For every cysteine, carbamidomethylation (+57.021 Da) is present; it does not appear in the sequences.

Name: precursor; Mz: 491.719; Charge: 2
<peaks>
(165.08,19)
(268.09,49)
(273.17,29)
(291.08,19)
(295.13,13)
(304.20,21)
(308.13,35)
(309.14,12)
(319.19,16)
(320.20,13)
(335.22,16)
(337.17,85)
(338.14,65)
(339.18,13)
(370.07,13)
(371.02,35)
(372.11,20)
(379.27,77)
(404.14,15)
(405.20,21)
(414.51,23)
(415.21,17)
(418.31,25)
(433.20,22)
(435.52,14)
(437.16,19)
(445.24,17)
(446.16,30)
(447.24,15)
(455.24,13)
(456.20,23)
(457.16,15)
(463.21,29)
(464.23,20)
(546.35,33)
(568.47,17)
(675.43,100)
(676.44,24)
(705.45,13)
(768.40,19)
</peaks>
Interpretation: FCELEER
How sure: 99%
Modifications: only the fixed ones | Chemical formula: C41H63N11O15S | Matched intensity: 28% | Taxon: Trypanosoma cruzi | Measured neutral mass: 981.423 Da | Order not shown by the fragments: E6-R7
Fragment assignments: y5 675.43, b2 308.13, y4 546.35, y6²⁺ 418.31, y5 M+1 676.44, y3 433.20, y2 304.20, b3 437.16, y3-H2O 415.21

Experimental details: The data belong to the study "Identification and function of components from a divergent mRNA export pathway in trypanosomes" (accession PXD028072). Sample from Trypanosoma cruzi Dm28c. The protease used was trypsin. For these measurements the instrument was LTQ Orbitrap XL ETD. The fragment scans are low resolution (about ±0.5 m/z).